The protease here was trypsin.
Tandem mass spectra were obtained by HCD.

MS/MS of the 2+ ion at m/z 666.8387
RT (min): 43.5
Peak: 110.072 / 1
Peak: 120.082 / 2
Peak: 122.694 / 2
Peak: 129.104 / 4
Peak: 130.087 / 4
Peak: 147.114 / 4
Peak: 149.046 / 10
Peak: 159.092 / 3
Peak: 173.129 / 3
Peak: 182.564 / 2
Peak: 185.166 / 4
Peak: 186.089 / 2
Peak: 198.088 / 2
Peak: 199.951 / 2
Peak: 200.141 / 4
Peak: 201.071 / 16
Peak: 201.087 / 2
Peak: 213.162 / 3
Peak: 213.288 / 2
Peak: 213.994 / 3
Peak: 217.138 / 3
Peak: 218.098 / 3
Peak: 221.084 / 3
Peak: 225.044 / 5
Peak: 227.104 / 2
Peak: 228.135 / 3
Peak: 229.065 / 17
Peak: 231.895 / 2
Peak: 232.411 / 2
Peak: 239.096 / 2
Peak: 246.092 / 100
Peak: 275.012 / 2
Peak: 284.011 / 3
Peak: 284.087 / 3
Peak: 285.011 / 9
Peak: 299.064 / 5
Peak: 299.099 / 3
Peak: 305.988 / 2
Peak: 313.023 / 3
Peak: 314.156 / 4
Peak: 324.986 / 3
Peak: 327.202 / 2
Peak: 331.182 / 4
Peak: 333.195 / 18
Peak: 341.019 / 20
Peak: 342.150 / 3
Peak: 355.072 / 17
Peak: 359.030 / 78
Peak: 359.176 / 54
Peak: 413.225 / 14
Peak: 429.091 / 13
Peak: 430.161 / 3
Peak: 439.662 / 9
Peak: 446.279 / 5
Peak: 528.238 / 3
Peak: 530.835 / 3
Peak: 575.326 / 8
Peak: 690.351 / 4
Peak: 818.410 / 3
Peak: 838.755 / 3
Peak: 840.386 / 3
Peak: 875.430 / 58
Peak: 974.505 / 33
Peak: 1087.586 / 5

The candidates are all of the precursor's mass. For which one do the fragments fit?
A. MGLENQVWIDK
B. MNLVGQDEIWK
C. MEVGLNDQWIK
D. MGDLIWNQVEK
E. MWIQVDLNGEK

B, that is, MNLVGQDEIWK. Matched b and y ions: 1 for A, 11 for B, 2 for C, 1 for D and 1 for E.

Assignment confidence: near certain
Fragment assignments: 129.104 y1-H2O, 130.087 y1-NH3, 147.114 y1, 159.092 Imm-W, 185.166 internal LV-CO, 186.089 internal GQ, 200.141 internal NL-CO, 213.162 internal LV, 218.098 a2, 228.135 internal NL, 229.065 b2-NH3, 246.092 b2, 331.182 a3, 333.195 y2, 342.150 b3-NH3, 359.176 b3, 430.161 internal GQDE, 446.279 y3, 575.326 y4, 690.351 y5, 818.410 y6, 875.430 y7, 974.505 y8, 1087.586 y9